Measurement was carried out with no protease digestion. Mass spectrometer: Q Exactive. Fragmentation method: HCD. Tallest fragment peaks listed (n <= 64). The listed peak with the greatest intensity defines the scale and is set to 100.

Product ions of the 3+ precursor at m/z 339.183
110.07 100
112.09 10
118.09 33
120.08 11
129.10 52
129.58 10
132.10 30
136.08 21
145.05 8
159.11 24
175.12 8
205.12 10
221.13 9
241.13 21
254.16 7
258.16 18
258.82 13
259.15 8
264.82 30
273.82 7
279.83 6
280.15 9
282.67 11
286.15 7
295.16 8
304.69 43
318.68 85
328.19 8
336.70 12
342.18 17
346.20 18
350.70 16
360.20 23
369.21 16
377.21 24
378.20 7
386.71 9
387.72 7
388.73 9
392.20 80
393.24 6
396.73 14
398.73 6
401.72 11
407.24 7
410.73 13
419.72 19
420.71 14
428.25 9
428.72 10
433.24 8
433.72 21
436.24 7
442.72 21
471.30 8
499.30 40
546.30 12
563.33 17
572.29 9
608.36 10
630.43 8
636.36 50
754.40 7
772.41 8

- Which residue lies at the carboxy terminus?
  Leucine or isoleucine [L/I].

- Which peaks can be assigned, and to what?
  110.07 [immonium H] | 318.68 [b5²⁺] | 392.20 [b6²⁺] | 636.36 [b5] | 499.30 [b4] | 132.10 [y1] | 241.13 [b2-NH3] | 442.72 [b7²⁺] | 433.72 [b7-H2O²⁺] | 258.16 [b2] | 112.09 [immonium R-NH3] | 608.36 [a5] | 129.58 [b2²⁺] | 471.30 [a4]

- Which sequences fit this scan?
  TRLQHM[+15.9949]TL 98%

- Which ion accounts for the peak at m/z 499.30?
  You are looking at b4 at m/z 499.30, which corresponds to the first 4 residues (TRLQ), charge 1+.

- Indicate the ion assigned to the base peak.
  The signal at m/z 110.07 corresponds to immonium H, namely the immonium ion of histidine.

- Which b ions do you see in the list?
  b2, b4, b5, b6 and b7.